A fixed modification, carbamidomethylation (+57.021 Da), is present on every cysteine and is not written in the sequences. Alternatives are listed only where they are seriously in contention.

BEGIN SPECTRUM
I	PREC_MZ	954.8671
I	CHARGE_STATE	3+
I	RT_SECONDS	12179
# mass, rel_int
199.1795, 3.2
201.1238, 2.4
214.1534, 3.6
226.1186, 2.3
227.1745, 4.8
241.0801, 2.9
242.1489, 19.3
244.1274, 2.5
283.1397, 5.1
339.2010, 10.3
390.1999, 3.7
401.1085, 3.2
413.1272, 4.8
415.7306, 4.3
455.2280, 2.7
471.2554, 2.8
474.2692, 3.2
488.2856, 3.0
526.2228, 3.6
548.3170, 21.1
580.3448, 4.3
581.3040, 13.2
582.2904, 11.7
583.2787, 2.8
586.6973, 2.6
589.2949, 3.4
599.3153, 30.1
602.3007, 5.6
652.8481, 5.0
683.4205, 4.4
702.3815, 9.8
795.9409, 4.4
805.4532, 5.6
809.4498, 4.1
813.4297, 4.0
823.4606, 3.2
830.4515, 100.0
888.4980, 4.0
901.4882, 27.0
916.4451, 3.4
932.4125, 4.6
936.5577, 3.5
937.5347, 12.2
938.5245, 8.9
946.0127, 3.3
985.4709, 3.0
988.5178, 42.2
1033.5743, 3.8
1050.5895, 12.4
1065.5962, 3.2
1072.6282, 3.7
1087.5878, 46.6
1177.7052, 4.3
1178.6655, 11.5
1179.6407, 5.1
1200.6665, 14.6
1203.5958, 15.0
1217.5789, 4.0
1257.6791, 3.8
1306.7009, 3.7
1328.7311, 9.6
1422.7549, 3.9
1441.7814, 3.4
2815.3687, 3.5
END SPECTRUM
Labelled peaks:
548.3170 → y4
830.4515 → y7 +PGQ
415.7306 → y7 2+
901.4882 → y8 +A
988.5178 → y9 +S
1087.5878 → y10 +V
1200.6665 → y11 +I
1328.7311 → y12 +Q
242.1489 → b2 +QL
471.2554 → b5 +TAG
599.3153 → b6 +Q
809.4498 → b8 +PL
1050.5895 → b10 +QL
1178.6655 → b11 +Q
813.4297 → y7-NH3
805.4532 → y15-H2O 2+
581.3040 → b6-H2O
582.2904 → b6-NH3
1033.5743 → b10-NH3
214.1534 → a2
226.1186 → int. QP
244.1274 → int. GSV
283.1397 → int. GQP
339.2010 → int. QPL
580.3448 → int. PLQLQ
Proposed sequence: QLTAGQPLQLQGSVLQIVSAPGQPYLR (98%)
Calculated mass: 2861.5763 Da
Explained intensity: 70%
Protein match: E1A-binding protein p400 (EP400, Q96L91)
Species: Homo sapiens

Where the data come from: Origin (species): Homo sapiens. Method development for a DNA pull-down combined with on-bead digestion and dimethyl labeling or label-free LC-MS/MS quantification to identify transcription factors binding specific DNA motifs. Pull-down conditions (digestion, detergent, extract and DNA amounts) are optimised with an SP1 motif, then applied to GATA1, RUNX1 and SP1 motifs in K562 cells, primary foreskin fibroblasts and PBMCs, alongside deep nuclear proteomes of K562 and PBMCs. Sample conditions: strain: K562; treatment: none (nuclear proteome); extract: nuclear extract, FASP digest; method: label-free, SAX fractionation; fraction: SAX pH 3. Enzyme used for proteolysis: trypsin. Fragmentation by HCD.